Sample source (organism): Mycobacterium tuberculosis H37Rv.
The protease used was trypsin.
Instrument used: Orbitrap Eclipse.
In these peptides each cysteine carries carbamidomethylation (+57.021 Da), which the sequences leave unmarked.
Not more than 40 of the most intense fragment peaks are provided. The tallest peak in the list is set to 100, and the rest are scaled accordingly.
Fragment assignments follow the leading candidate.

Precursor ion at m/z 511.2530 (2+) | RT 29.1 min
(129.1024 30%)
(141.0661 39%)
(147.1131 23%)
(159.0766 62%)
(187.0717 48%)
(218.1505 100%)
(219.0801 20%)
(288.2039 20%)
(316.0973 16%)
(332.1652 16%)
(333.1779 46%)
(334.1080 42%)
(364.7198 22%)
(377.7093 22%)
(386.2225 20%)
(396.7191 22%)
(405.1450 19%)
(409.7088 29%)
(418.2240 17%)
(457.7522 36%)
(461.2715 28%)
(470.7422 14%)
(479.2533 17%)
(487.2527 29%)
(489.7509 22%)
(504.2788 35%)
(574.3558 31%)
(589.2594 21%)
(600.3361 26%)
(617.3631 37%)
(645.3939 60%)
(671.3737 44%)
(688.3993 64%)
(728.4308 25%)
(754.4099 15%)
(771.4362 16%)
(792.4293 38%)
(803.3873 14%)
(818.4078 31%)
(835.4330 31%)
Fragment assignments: y1 147.1131, y2 218.1505, y3 333.1779, y4 504.2788, y5 617.3631, y6 688.3993, y7 835.4330, y7(2+) 418.2240, b2 187.0717, b3 334.1080, b4 405.1450, y1-18 129.1024, y4-17 487.2527, y5-17 600.3361, y6-17 671.3737, y7-64 771.4362, y7-17 818.4078, y7-64(2+) 386.2225, y7-17(2+) 409.7088, b3-18 316.0973, a2 159.0766, parent-64(2+) 479.2533, int. M[Oxidation]A 219.0801, int. M[Oxidation]AL 332.1652
Candidate peptides:
1. GEM[Oxidation]ALK[Carbamyl]DAK, probability 90%
PTMs: oxidation on M3 and carbamylation on K6
Matched intensity: 66%
Cleavages seen: 7 of 8
Observed mass: 1020.491 Da